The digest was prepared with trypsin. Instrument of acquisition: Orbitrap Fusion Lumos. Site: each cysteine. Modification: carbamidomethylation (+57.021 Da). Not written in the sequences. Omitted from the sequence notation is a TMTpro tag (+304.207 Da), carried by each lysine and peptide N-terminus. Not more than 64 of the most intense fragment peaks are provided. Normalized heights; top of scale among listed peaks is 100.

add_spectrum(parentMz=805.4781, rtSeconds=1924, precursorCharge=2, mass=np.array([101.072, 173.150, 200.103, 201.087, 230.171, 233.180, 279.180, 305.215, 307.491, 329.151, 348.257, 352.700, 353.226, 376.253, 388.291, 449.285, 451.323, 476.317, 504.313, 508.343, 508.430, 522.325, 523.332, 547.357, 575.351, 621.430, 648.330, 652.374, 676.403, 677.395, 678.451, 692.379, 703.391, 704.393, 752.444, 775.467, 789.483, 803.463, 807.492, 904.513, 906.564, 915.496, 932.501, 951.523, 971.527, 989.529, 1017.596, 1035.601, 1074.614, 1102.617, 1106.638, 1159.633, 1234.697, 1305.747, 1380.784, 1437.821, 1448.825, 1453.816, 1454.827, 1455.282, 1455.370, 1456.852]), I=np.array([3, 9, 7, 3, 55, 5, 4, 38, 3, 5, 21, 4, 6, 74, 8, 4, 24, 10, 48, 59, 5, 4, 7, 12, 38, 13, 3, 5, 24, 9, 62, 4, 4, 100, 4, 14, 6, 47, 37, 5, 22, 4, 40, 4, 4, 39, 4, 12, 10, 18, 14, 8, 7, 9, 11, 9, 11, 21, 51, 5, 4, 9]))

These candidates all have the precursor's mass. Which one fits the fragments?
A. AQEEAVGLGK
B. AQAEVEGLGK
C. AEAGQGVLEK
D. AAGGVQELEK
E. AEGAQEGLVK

B
Count the b and y ions that match: 12 for A, 18 for B, 4 for C, 6 for D and 4 for E.

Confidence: 99%
Fragment annotation: y1 at 451.32, y2 at 508.34, y3 at 621.43, y4 at 678.45, y5 at 807.49, y6 at 906.56, y7 at 1035.60, y8 at 1106.64, y9 at 1234.70, b1 at 376.25, b2 at 504.31, b3 at 575.35, b4 at 704.39, b5 at 803.46, b6 at 932.50, b7 at 989.53, b8 at 1102.62, b9 at 1159.63, y5-H2O at 789.48, y7-H2O at 1017.60, b7-H2O at 971.53, a1 at 348.26, a2 at 476.32, a3 at 547.36, a4 at 676.40, a5 at 775.47, a6 at 904.51, a8 at 1074.61, int(QA) at 200.10, int(AE) at 201.09, Imm-Q at 101.07, whole tag at 305.22